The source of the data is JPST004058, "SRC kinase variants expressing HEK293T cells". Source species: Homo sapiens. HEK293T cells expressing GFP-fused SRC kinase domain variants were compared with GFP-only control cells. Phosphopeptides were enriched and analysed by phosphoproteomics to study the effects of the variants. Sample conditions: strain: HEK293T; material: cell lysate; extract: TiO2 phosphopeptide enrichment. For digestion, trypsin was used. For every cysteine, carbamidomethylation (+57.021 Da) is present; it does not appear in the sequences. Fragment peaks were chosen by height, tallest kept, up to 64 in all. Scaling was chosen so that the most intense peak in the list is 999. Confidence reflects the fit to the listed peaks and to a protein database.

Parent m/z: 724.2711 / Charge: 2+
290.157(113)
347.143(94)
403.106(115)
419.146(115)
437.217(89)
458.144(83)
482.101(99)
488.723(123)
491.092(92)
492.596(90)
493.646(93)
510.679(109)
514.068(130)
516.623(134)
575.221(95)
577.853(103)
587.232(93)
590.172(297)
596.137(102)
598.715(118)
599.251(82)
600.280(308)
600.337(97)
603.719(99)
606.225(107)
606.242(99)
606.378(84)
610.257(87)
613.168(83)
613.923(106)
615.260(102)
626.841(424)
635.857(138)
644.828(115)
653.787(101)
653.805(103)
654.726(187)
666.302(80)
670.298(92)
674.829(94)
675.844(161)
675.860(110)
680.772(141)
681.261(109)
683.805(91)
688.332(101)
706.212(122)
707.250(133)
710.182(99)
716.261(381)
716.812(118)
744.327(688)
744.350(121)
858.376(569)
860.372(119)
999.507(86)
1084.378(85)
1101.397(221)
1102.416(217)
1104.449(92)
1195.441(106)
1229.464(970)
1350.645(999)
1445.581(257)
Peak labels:
- 1229.464: y9
- 744.327: y6
- 858.376: y7
- 600.280: y4
- 590.172: b4
- 1101.397: y8
- 606.225: y9-H2O^2+
- 347.143: b3
- 437.217: y3
- 1084.378: y8-NH3
Rank 1: SMQY(ph)NGSYFDR - 0.99
PTMs: phosphorylation on Y4; Formula: C59H83N16O23PS; Calculated mass: 1446.5275 Da; Error: +0.1 ppm; From protein: DNA fragmentation factor subunit beta (DFFB, O76075); Position in protein: 199-209; Residues the ladder does not order: S1-M2, G6-S7, F9-R11